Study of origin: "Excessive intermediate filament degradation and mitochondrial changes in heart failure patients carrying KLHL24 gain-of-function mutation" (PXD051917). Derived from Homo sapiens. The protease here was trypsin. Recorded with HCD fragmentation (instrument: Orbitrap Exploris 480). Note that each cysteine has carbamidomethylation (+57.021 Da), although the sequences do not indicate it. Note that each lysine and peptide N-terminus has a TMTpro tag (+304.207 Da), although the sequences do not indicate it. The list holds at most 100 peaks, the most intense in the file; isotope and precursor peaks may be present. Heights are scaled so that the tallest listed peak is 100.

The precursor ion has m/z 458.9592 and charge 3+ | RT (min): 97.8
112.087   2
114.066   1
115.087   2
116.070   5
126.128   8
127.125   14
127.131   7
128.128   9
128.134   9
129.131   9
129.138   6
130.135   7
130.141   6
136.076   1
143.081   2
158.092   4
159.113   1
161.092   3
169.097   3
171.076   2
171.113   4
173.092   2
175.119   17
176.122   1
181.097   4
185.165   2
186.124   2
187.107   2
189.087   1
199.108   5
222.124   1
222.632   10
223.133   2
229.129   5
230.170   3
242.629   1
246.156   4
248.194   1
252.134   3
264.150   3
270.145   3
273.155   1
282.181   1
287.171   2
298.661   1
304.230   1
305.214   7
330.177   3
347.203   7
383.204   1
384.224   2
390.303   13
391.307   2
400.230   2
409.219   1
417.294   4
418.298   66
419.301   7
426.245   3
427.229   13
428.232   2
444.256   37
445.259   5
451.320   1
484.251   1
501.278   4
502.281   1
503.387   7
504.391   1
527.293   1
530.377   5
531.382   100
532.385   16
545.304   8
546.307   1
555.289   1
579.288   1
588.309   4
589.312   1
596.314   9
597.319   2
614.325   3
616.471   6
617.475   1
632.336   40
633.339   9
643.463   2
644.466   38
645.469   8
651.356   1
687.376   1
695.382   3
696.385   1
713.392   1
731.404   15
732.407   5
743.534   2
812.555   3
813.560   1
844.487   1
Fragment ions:
175.119	y(1)
246.156	y(2)
347.203	y(3)
444.256	y(4)
222.632	y(4)^2+
545.304	y(5)
273.155	y(5)^2+
632.336	y(6)
731.404	y(7)
844.487	y(8)
418.298	b(1)
531.382	b(2)
644.466	b(3)
743.534	b(4)
158.092	y(1)-NH3
229.129	y(2)-NH3
330.177	y(3)-NH3
426.245	y(4)-H2O
427.229	y(4)-NH3
527.293	y(5)-H2O
264.150	y(5)-H2O^2+
614.325	y(6)-H2O
713.392	y(7)-H2O
812.555	b(5)-H2O
390.303	a(1)
503.387	a(2)
616.471	a(3)
159.113	VS-CO internal
161.092	ST-CO internal
169.097	VS-H2O internal
171.076	ST-H2O internal
171.113	TP-CO internal
173.092	TA internal
181.097	TP-H2O internal
187.107	VS internal
189.087	ST internal
199.108	TP internal
252.134	PTA-H2O internal
270.145	PTA internal
112.087	imm R-NH3
305.214	intact tag
126.128	tag reporter
127.125	tag reporter
127.131	tag reporter
128.128	tag reporter
128.134	tag reporter
129.131	tag reporter
129.138	tag reporter
130.135	tag reporter
130.141	tag reporter
176.122	y(1) 13C
223.133	y(4)^2+ 13C
391.307	a(1) 13C
419.301	b(1) 13C
428.232	y(4)-NH3 13C
445.259	y(4) 13C
504.391	a(2) 13C
532.385	b(2) 13C
546.307	y(5) 13C
617.475	a(3) 13C
633.339	y(6) 13C
645.469	b(3) 13C
732.407	y(7) 13C
813.560	b(5)-H2O 13C
Putative peptide: LLIVSTPTAR (confidence 99%)
PTMs: only the fixed ones; Molecular formula: C56[13C]7H112N14[15N]2O17; Matched intensity: 89%; From protein: Sushi repeat-containing protein SRPX (SRPX, P78539); Residues: 342-351; Protein's organism: Homo sapiens; Order not fixed by the main ion series: none